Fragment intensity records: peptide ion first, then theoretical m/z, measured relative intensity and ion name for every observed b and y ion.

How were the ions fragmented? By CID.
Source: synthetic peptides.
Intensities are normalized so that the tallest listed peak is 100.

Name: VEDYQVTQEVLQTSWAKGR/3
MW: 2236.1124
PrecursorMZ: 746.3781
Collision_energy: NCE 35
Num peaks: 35
229.118 10 b2
232.140 1 y2
309.180 1 y5++
344.145 17 b3
352.696 1 y6++
360.235 2 y3
403.219 2 y7++
431.272 3 y4
467.249 1 y8++
507.209 9 b4
523.791 7 y9++
573.325 6 y10++
617.352 7 y5
635.267 16 b5
637.846 11 y11++
701.875 19 y12++
704.384 6 y6
734.336 1 b6
752.399 14 y13++
801.934 100 y14++
805.432 8 y7
835.383 2 b7
933.490 8 y8
1003.497 1 b17++
1032.008 1 b18++
1046.574 8 y9
1092.484 2 b9
1145.643 3 y10
1191.553 2 b10
1274.685 2 y11
1304.637 1 b11
1432.695 1 b12
1503.791 1 y13
1533.743 1 b13
1602.860 1 y14

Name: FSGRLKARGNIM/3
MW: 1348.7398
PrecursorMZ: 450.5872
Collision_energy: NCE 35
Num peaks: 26
150.058 5 y1
224.619 1 b4++
235.108 1 b2
263.142 1 y2
281.161 1 b5++
292.129 1 b3
295.658 1 y5++
331.176 1 y6++
345.208 1 b6++
377.185 1 y3
380.727 1 b7++
395.224 1 y7++
448.230 1 b4
487.288 1 b9++
529.816 1 y9++
558.327 11 y10++
561.314 1 b5
590.308 1 y5
601.843 100 y11++
661.345 2 y6
689.409 1 b6
760.446 1 b7
789.440 1 y7
902.524 1 y8
916.548 1 b8
973.569 1 b9

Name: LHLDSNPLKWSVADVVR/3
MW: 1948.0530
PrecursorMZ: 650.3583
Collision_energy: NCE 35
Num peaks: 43
187.132 1 y3++
251.150 13 b2
274.187 1 y2
280.164 1 y5++
340.672 1 b6++
364.234 5 b3
373.214 5 y7++
373.256 5 y3
389.198 3 b7++
445.740 1 b8++
466.253 2 y8++
479.261 2 b4
488.283 5 y4
509.788 1 b9++
530.301 5 y9++
559.320 16 y5
566.293 1 b5
586.843 2 y10++
602.827 8 b10++
635.369 5 y11++
646.343 1 b11++
658.388 9 y6
680.336 9 b6
692.391 1 y12++
695.878 10 b12++
731.396 4 b13++
735.907 15 y13++
745.420 14 y7
777.389 2 b7
788.910 3 b14++
793.420 22 y14++
838.444 2 b15++
849.962 100 y15++
887.978 2 b16++
890.473 14 b8
918.492 2 y16++
931.500 23 y8
1018.568 4 b9
1059.595 4 y9
1172.679 1 y10
1204.647 1 b10
1269.731 1 y11
1390.748 1 b12

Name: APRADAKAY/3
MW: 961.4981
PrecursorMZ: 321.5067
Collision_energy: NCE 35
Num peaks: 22
163.103 1 b3++
169.097 1 b2
182.081 1 y1
191.110 1 y3++
198.621 1 b4++
226.629 1 y4++
253.118 1 y2
256.135 3 b5++
284.142 1 y5++
325.198 1 b3
355.701 2 b7++
381.213 1 y3
391.219 2 b8++
396.235 1 b4
397.711 13 y7++
446.238 100 y8++
452.250 3 y4
511.262 1 b5
567.277 1 y5
582.299 1 b6
638.314 1 y6
710.394 1 b7

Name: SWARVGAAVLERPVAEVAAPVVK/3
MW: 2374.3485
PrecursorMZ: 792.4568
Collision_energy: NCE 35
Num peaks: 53
246.181 3 y2
251.132 1 b4++
257.173 1 y5++
274.119 1 b2
329.177 1 b6++
342.226 1 y7++
345.156 1 b3
345.250 1 y3
400.214 1 b8++
442.266 9 y9++
442.302 9 y4
449.748 1 b9++
501.257 2 b4
506.290 1 b10++
513.340 3 y5
540.327 2 y11++
570.812 3 b11++
584.377 2 y6
600.325 4 b5
618.377 5 y12++
648.862 13 b12++
657.347 3 b6
682.898 4 y13++
683.445 4 y7
728.384 7 b7
739.440 4 y14++
799.421 2 b8
812.488 3 y8
824.493 2 y16++
846.963 24 b16++
860.012 1 y17++
888.523 6 y18++
896.497 14 b17++
898.489 2 b9
932.015 23 b18++
938.057 2 y19++
967.534 100 b19++
982.593 3 y10
1011.573 1 b10
1016.060 3 b20++
1016.107 3 y20++
1051.626 18 y21++
1065.595 51 b21++
1079.646 6 y11
1115.129 33 b22++
1140.616 4 b11
1144.666 1 y22++
1235.747 1 y12
1296.717 1 b12
1364.790 1 y13
1393.770 1 b13
1477.874 1 y14
1863.024 1 b18

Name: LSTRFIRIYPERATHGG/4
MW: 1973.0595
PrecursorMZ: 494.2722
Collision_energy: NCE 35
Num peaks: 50
186.087 1 y4++
200.107 1 y6+++
201.123 1 b2
221.606 1 y5++
243.121 1 y7+++
270.120 2 y3
275.472 1 y8+++
292.180 1 b7+++
299.656 8 y6++
302.171 1 b3
303.174 1 b5++
364.178 1 y7++
367.521 1 y10+++
371.167 1 y4
384.229 1 b9+++
412.704 3 y8++
416.580 2 b10+++
419.555 2 y11+++
437.767 8 b7++
442.204 4 y5
457.249 11 y12+++
458.272 3 b4
459.594 4 b11+++
506.272 2 y13+++
511.628 7 b12+++
535.307 3 b13+++
550.778 2 y10++
558.306 2 y14+++
568.990 60 b14+++
575.840 9 b9++
591.988 2 y15+++
598.306 2 y6
614.676 100 b15+++
620.999 6 y16+++
624.367 2 b10++
633.683 3 b16+++
685.370 1 y12++
688.888 17 b11++
718.425 1 b6
727.348 1 y7
758.905 2 y13++
802.457 1 b13++
824.401 3 y8
852.981 1 b14++
874.526 1 b7
887.479 1 y15++
987.464 1 y9
987.610 1 b8
1150.673 1 b9
1376.769 1 b11

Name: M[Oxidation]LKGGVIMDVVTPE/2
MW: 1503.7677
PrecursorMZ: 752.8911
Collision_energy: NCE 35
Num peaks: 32
245.113 36 y2
261.127 1 b2
346.161 18 y3
358.212 1 b7++
389.222 1 b3
423.732 1 b8++
445.229 2 y4
446.243 1 b4
481.246 5 b9++
503.265 1 b5
530.780 12 b10++
544.298 1 y5
580.314 11 b11++
602.333 5 b6
630.838 45 b12++
659.325 3 y6
679.365 12 b13++
679.373 12 y13++
715.417 9 b7
790.365 3 y7
846.458 6 b8
903.449 3 y8
961.485 8 b9
1002.518 1 y9
1059.539 1 y10
1060.553 13 b10
1116.561 2 y11
1159.621 34 b11
1244.656 2 y12
1260.669 100 b12
1357.722 1 b13
1357.740 1 y13